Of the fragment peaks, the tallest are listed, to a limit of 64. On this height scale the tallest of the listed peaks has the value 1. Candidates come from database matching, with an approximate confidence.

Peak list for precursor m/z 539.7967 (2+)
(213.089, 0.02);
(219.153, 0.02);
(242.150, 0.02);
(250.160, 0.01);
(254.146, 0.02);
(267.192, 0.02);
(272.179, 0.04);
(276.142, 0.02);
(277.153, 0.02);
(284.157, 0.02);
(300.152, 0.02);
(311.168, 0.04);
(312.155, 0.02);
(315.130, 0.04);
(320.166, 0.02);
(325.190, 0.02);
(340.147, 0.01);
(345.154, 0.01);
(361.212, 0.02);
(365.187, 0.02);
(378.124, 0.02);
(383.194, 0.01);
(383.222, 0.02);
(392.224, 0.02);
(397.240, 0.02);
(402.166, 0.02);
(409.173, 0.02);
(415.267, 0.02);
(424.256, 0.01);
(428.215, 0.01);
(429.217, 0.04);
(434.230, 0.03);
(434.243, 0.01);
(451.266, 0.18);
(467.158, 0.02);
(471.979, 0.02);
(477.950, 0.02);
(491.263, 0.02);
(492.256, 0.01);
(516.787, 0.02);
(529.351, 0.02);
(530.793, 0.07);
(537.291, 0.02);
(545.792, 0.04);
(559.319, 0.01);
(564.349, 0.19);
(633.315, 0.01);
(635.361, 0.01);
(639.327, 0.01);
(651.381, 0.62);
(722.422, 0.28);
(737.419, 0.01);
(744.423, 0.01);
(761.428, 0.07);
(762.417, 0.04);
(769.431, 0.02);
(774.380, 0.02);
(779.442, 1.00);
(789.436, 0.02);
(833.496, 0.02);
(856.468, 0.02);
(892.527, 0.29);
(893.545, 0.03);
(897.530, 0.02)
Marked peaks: y3 +YLR at 451.266 | y4 +I at 564.349 | y5 +S at 651.381 | y6 +A at 722.422 | y7 +G at 779.442 | y8 +L at 892.527 | b3 +GEL at 300.152 | b5 +GA at 428.215 | y3-NH3 at 434.243 | y7-H2O at 761.428 | y7-NH3 at 762.417 | precursor-H2O 2+ at 530.793 | internal-LGA at 242.150 | internal-IY at 277.153
Peptide call: GELGASIYLR
Est. probability: 0.99
Next best: none close
Modifications: none | Error: -2.8 ppm | Bond coverage: 6 of 9 | Protein: Phosphoribosylformylglycinamidine synthase subunit PurL (purL, Q9A5F0) | Position in protein: 586-595

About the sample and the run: Taxon: Caulobacter vibrioides NA1000. Conditions of this sample: strain: NA1000; material: whole cells. The proteins had been digested by trypsin. Measurements were performed with timsTOF Pro as the instrument.